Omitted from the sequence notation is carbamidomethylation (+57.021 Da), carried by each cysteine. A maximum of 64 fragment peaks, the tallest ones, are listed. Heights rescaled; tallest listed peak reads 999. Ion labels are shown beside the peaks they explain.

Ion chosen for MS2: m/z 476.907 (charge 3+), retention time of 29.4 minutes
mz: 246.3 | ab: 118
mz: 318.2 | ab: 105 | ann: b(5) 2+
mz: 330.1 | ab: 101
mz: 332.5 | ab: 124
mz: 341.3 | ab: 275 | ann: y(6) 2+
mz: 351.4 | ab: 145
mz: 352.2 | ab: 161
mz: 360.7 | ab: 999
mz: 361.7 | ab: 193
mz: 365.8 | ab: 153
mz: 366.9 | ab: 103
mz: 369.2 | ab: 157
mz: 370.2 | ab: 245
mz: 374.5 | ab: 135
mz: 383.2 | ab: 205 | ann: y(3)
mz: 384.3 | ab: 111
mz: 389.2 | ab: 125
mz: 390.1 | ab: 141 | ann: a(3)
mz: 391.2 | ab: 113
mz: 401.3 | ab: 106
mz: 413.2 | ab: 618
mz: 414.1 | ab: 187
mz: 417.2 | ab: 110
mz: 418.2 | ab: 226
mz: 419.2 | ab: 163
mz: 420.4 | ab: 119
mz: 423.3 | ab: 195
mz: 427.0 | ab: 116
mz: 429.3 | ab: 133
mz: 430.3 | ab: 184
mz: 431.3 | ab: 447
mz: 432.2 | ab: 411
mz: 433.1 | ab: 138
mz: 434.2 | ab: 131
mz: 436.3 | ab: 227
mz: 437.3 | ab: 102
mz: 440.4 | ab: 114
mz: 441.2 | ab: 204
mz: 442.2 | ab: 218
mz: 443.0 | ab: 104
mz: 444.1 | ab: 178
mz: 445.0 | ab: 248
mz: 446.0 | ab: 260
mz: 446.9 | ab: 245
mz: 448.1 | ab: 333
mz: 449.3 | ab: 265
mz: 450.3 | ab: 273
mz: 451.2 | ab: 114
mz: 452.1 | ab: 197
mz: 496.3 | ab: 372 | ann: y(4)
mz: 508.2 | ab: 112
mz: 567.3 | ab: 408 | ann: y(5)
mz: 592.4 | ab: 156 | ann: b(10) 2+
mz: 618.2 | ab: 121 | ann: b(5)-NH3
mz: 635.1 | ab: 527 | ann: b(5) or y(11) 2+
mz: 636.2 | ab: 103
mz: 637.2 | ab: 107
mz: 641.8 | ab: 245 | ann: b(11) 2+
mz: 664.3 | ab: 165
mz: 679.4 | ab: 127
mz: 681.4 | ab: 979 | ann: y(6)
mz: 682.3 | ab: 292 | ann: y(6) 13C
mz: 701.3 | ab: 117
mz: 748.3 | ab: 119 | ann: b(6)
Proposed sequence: CKECGINALHVK [high]
Modified residues: only the fixed ones; Formula: C59H101N19O18S2; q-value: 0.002; Precursor neutral mass: 1427.699 Da; Stretches of unproven order: C1-G5

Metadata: The sample analysed here came from Trypanosoma cruzi Dm28c. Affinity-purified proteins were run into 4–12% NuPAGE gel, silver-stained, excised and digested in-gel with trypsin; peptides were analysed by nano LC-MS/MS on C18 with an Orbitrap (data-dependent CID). The sample: strain: Dm28c; treatment: pull-down bait TcSub2. Enzyme used for proteolysis: trypsin. Recorded on LTQ Orbitrap XL ETD. Fragment m/z values are accurate only to about 0.5.